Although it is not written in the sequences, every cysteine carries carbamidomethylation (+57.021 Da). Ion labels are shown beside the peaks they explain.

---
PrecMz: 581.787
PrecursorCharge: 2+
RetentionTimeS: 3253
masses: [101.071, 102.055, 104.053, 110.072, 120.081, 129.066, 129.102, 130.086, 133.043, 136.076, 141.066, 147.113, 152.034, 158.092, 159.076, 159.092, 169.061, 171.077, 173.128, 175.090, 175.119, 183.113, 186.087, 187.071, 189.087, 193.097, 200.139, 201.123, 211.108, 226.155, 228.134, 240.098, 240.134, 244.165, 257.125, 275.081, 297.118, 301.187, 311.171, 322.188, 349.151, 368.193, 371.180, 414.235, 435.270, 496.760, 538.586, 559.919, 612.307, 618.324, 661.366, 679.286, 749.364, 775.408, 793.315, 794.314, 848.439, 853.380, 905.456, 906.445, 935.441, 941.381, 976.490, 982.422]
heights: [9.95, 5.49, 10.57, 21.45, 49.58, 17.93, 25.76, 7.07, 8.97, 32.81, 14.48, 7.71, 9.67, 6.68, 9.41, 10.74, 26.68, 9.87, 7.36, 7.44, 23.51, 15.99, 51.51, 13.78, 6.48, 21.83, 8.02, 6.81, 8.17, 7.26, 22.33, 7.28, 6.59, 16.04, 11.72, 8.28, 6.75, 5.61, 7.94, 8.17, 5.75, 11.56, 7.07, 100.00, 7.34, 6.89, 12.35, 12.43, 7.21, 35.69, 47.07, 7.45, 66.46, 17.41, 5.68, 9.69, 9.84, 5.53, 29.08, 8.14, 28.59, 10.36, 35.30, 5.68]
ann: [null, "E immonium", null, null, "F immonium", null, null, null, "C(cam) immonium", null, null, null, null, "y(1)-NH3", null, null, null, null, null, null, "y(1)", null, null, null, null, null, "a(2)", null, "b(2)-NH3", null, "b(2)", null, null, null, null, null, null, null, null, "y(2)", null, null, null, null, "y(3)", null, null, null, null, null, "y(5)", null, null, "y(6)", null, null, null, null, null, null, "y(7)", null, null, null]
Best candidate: LNCNPELFR
Match confidence: high
Chemical formula: C50H79N15O15S
Theoretical neutral mass: 1161.5601 Da
Bond coverage: 6 of 8
From protein: Protein transport protein Sec24A (SEC24A, O95486)
Organism: Homo sapiens
Measured neutral mass: 1161.559 Da
Residues the ladder does not order: L1-N2, P5-E6

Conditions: The sample under study is from Homo sapiens. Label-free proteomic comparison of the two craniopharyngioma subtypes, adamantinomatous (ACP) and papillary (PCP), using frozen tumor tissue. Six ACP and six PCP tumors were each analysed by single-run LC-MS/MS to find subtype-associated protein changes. Frozen tumor tissue digested with trypsin; label-free nanoLC-MS/MS on Ultimate 3000 RSLC with EASY-Spray C18 50 cm column coupled to Q Exactive Plus, data-dependent top-15 HCD acquisition. Sample details: material: tumor tissue; clinical group: papillary craniopharyngioma. The digestion used trypsin. Data were collected with HCD fragmentation on Q Exactive Plus.